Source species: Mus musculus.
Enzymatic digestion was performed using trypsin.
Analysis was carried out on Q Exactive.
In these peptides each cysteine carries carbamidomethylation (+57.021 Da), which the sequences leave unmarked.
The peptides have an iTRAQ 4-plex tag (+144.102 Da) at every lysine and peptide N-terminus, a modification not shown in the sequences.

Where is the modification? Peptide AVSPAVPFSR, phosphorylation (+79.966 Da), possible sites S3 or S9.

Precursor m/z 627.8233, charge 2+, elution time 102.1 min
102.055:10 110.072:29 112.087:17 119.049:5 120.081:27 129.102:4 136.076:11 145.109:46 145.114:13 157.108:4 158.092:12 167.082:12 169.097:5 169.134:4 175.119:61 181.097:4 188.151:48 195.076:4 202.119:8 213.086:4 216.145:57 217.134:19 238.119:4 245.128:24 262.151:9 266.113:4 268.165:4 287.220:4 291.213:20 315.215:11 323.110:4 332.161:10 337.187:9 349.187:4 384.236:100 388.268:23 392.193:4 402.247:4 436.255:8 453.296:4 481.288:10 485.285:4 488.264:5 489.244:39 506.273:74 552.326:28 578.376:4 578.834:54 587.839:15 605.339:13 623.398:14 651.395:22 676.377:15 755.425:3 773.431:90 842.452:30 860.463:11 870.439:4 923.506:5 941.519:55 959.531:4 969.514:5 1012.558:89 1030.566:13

With the modification on S3 there is a fit to y4 at 506.273, y6 at 676.377 and y7 at 773.431; with it on S9 there is not. The site is S3, that is, AVS[Phospho]PAVPFSR.

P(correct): 0.99
Explained peaks:
ion	m/z
b3-H3PO4	384.236
y7	773.431
y4	506.273
y1	175.119
b1	216.145
y9-H3PO4	941.519
precursor-H3PO4 2+	578.834
a1	188.151
intact tag	145.109
y4-NH3	489.244
y8-H3PO4	842.452
b5-H3PO4	552.326
imm. F	120.081
y2-NH3	245.128
b6-H3PO4	651.395
imm. R-NH3	112.087
y6	676.377
y5	605.339
y1-NH3	158.092
b2	315.215
internal-PFS	332.161
b4-H3PO4	481.288
y2	262.151
internal-PA	169.097
y4-H2O	488.264
a2	287.220
y1-H2O	157.108
internal-PAV	268.165
y3-NH3	392.193
y7-H2O	755.425